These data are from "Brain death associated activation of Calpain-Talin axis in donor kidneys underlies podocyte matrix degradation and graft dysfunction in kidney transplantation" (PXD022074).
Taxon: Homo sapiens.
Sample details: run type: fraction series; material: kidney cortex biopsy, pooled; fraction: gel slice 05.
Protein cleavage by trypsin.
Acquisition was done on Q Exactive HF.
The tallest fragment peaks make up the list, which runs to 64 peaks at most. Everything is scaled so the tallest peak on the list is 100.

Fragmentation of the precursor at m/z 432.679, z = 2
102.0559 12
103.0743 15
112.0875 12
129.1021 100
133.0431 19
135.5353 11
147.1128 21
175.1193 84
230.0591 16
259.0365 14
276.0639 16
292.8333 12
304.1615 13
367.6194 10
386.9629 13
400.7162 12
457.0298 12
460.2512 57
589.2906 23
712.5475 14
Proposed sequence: C[Carbamidomethyl]DEGVER
Confidence: 98%
Explained intensity: 49% | Cleavages seen: 4 of 6 | From protein: Rho GTPase-activating protein 35 (ARHGAP35, Q9NRY4) | Position in protein: 202-208 | Taxon: Homo sapiens | Order taken from the database: C1-D2, G4-V5
Peak annotations:
- 102.0559: E immonium
- 112.0875: R-NH3 immonium
- 133.0431: a(1)
- 175.1193: y(1)
- 276.0639: b(2)
- 304.1615: y(2)
- 460.2512: y(4)
- 589.2906: y(5)